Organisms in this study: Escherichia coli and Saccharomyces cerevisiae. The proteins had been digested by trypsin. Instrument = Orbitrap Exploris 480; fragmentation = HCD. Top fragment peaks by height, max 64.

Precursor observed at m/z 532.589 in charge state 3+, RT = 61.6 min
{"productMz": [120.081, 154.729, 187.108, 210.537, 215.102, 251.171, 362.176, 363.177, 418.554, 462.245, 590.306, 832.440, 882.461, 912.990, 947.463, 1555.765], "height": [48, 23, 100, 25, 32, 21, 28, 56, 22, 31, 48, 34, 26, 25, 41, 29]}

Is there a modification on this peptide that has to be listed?
Negative.

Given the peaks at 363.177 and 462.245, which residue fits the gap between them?
Peak-to-peak difference 99.068; matches valine (V), residue mass 99.068.

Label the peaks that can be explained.
120.081 imm F, 187.108 a2, 215.102 b2, 362.176 b3, 363.177 y3, 462.245 y4, 590.306 y5, 832.440 y7, 947.463 y8

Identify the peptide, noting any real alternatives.
DVFMGVDELQVGMR 0.99

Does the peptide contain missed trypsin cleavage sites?
Zero.